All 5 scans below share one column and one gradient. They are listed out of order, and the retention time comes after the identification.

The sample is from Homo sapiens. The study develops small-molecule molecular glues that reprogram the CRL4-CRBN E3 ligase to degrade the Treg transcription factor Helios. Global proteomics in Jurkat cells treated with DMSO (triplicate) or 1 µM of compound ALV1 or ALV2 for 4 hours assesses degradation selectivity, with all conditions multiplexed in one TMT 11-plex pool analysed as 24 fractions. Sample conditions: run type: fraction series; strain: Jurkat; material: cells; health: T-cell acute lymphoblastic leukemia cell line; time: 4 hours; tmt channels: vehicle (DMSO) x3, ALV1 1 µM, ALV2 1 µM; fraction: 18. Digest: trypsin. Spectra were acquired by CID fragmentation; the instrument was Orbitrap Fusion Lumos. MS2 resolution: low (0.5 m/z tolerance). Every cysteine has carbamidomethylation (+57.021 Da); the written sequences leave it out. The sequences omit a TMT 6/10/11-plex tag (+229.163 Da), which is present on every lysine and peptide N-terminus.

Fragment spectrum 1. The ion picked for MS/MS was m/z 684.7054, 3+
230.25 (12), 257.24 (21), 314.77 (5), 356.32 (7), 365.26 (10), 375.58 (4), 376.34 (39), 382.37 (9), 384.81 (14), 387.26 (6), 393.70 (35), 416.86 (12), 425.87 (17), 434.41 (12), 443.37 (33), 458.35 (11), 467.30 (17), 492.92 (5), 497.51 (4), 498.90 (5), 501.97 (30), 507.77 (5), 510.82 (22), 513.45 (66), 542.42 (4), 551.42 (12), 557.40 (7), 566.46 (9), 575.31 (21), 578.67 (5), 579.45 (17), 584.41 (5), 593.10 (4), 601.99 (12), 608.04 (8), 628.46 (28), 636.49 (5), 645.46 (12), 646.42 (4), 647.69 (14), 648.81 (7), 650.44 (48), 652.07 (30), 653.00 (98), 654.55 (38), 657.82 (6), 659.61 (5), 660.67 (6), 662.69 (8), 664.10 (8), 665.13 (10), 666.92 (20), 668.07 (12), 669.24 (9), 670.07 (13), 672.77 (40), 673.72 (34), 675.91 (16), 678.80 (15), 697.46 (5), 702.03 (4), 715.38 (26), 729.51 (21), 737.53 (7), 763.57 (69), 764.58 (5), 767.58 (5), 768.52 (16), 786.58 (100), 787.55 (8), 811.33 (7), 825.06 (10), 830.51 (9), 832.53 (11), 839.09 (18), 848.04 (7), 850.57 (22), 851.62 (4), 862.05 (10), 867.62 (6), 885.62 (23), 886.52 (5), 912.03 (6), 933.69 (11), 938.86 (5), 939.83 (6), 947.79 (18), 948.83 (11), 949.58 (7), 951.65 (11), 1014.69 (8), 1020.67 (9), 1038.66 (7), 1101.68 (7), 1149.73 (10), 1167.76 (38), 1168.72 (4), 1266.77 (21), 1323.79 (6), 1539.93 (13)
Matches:
1. YSVAISTSEVGTDHK | firm
Annotation:
y(5)	786.58
b(5)	763.57
y(2)	513.45
b(4)	650.44
y(1)	376.34
b(9)	1167.76
y(5)^2	393.70
y(6)^2	443.37
y(3)	628.46
y(6)	885.62
b(6)	850.57
b(10)	1266.77
y(4)	729.51
y(2)^2	257.24
b(14)^2	839.09
b(3)	579.45
b(6)^2	425.87
y(5)-18	768.52
p-18^3	678.80
b(13)	1539.93
y(10)^2	645.46
a(3) or y(8)^2	551.42
y(9)^2	601.99
b(7)	951.65
b(6)-18	832.53
y(4)^2 or a(1)	365.26
b(9)-18	1149.73
b(8)-18	1020.67
b(5)^2	382.37
b(11)^2	662.69
y(5) iso1	787.55
y(7)	1014.69
y(12)^2	737.53
y(8)	1101.68
b(8)	1038.66
b(11)	1323.79
y(6)-18	867.62
y(7)-18^2	498.90
y(3)^2	314.77
b(5) iso1	764.58
y(6) iso1	886.52
b(9)^2	584.41
y(10)-18^2	636.49
b(6) iso1	851.62
y(11)^2	702.03
b(9) iso1	1168.72
y(8)-18^2	542.42
Eluted at 68.8 min

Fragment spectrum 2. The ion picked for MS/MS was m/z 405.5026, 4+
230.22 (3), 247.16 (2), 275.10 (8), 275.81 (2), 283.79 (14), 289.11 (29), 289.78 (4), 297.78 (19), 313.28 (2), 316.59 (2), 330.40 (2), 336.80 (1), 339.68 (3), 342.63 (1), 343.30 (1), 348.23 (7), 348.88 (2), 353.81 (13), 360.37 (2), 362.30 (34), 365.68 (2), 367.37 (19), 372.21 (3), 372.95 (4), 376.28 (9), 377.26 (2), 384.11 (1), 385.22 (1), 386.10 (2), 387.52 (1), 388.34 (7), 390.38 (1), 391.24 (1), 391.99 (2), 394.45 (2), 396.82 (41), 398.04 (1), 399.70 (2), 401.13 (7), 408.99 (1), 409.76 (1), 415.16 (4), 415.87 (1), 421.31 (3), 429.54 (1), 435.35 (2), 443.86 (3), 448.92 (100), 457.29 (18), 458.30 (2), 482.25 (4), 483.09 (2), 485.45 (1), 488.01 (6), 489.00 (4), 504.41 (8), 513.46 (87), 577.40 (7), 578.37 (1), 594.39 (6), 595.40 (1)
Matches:
1. LNHEYKK | firm
Annotation:
y(3)^2	448.92
y(4)^2	513.46
b(4)^2	362.30
b(3)^2	297.78
y(2)^2	367.37
b(2)	457.29
y(1)	376.28
y(4)-18^2	504.41
b(3)	594.39
b(5)^2	443.86
b(2) iso1	458.30
y(1) iso1	377.26
b(3) iso1	595.40
Eluted at 25.8 min

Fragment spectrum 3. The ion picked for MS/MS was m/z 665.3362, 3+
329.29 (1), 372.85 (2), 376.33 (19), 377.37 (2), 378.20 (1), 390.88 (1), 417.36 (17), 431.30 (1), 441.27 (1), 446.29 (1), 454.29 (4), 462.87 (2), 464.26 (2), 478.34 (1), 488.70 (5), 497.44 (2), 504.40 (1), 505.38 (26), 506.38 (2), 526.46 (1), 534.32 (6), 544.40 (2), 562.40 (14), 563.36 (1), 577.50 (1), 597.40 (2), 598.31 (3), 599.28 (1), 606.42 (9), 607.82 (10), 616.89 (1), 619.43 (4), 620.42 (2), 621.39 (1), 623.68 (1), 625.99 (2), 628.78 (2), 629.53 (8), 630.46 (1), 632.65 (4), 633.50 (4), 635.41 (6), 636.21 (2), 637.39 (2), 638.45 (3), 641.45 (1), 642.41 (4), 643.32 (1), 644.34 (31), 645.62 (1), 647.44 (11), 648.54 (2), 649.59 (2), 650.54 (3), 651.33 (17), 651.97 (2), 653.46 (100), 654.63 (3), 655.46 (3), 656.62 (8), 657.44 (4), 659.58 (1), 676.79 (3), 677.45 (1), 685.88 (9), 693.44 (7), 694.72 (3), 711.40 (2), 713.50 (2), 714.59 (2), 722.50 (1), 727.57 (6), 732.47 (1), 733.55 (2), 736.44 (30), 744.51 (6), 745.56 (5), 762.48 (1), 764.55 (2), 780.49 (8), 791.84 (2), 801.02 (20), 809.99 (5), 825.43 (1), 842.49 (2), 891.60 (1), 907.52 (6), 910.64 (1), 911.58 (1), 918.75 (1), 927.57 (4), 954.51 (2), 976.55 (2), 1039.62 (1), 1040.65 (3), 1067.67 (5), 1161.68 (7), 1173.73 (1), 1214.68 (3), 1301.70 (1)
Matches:
1. ALDTNYCFSSTEK | firm
Annotation:
b(11)-18^2	736.44
y(2)	505.38
b(12)-18^2	801.02
y(1)	376.33
b(9)^2	651.33
b(8)^2	607.82
y(3)	606.42
b(10)-18^2	685.88
y(5)	780.49
y(4)	693.44
b(5)	744.51
b(6)	907.52
b(7)^2	534.32
b(12)^2	809.99
b(7)	1067.67
b(6)^2	454.29
b(9)-18^2	642.41
y(6)	927.57
b(8)	1214.68
y(1) iso1	377.37
y(7)^2	544.40
y(6)^2	464.26
y(2) iso1	506.38
Eluted at 90.3 min

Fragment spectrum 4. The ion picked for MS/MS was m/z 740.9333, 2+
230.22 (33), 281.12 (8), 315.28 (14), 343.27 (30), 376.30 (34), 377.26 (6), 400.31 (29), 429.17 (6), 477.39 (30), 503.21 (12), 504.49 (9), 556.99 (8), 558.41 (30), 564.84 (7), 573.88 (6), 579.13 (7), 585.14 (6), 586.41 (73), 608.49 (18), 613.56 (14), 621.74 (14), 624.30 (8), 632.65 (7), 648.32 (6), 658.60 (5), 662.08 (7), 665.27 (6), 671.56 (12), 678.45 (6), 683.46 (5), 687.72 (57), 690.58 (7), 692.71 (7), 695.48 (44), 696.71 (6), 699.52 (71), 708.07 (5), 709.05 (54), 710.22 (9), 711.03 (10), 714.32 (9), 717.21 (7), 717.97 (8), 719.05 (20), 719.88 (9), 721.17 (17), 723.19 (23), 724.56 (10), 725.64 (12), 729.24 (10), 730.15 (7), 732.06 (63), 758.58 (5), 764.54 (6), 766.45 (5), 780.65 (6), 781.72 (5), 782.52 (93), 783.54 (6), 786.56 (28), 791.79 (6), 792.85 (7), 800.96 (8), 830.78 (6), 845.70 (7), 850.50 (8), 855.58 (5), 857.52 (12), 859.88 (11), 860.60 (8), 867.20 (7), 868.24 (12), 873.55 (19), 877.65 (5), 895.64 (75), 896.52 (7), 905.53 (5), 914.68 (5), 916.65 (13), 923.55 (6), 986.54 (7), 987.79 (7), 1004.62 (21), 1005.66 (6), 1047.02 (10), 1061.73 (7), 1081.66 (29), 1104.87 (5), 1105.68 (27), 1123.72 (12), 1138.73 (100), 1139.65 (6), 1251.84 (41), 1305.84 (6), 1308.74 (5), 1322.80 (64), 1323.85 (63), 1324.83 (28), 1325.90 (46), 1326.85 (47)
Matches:
1. LGWLSSMTK | firm
Annotation:
y(8)	1138.73
y(5)	782.52
y(6)	895.64
b(3)	586.41
b(4)	699.52
p-18^2	732.06
y(4)	695.48
y(1)	376.30
a(3)	558.41
b(1)	343.27
y(2)	477.39
b(2)	400.31
y(7)	1081.66
b(5)	786.56
b(8)	1105.68
b(7)	1004.62
b(6)	873.55
y(3)	608.49
a(1)	315.28
a(4)	671.56
b(7)-18	986.54
y(6) iso1	896.52
y(5)-18	764.54
y(8) iso1	1139.65
y(4)-17	678.45
y(1) iso1	377.26
b(7) iso1	1005.66
y(5) iso1	783.54
a(5)	758.58
y(6)-18	877.65
b(6)-18	855.58
Eluted at 177.0 min

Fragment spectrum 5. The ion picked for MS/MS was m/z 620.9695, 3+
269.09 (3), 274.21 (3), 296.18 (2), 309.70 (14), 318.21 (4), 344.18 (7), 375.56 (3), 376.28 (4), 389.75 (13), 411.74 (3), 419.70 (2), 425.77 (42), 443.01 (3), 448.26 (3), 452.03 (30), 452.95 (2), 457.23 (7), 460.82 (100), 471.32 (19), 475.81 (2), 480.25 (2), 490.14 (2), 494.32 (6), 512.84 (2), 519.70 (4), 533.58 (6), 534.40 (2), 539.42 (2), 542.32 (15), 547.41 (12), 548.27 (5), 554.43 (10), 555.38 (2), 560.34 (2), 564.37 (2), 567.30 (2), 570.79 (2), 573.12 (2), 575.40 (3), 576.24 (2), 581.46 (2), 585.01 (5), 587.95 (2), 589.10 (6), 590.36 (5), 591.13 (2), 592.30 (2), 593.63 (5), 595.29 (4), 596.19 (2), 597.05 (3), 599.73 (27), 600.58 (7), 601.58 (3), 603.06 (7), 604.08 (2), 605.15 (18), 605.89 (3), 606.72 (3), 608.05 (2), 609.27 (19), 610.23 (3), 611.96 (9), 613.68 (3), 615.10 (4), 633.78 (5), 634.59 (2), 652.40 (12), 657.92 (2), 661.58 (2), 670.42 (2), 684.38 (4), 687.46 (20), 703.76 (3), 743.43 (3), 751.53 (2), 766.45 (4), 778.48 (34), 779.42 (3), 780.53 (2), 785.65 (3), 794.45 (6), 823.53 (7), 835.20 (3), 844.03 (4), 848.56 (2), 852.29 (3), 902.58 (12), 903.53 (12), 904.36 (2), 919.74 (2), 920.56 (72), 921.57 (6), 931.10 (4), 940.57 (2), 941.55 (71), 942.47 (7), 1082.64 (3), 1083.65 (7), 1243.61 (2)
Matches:
1. AM[Oxidation]VACYPGNGTGYVR | firm
Annotation:
y(9)^2	460.82
y(9)	920.56
b(6)	941.55
b(5)	778.48
y(9)-18^2	452.03
b(6)^2	471.32
b(9)^2	605.15
y(10)^2	542.32
b(4)^2	309.70
b(5)^2	389.75
y(6)	652.40
b(3)	547.41
y(9)-18	902.58
y(10)	1083.65
y(8)	823.53
b(6) iso1	942.47
y(9) iso1	921.57
b(13)^2	794.45
y(4)	494.32
b(3) iso1	548.27
y(7)	766.45
b(11)^2	684.38
b(14)^2	844.03
b(2)	448.26
b(5) iso1	779.42
y(11)	1243.61
Eluted at 54.3 min